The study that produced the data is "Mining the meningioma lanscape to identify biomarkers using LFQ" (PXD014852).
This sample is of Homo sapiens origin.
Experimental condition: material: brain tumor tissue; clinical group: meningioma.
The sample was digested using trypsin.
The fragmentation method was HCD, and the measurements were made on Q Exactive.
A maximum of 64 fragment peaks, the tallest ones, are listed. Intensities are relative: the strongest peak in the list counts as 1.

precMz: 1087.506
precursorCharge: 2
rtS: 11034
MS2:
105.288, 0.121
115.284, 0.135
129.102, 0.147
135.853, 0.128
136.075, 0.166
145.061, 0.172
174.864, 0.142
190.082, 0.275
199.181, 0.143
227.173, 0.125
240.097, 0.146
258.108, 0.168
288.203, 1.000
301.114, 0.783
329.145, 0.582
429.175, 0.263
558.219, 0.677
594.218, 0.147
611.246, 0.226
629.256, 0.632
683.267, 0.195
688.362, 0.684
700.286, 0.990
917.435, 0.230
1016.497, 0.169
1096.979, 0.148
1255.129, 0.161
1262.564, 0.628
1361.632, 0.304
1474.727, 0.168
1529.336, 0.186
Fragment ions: a1 at 145.061; internal-QE-H2O at 240.097; internal-QE at 258.108; y2 at 288.203; b2 at 301.114; internal-QEA at 329.145; b3 at 429.175; b4 at 558.219; b5-H2O at 611.246; b5 at 629.256; b6-NH3 at 683.267; y6 at 688.362; b6 at 700.286; y8 at 917.435; y9 at 1016.497; y11 at 1262.564; y12 at 1361.632; y13 at 1474.727
Plausible peptides:
1) [Carbamidomethyl]-DQQEAALVDMVNDGVEDLR - favoured
Observed mass: 2172.997 Da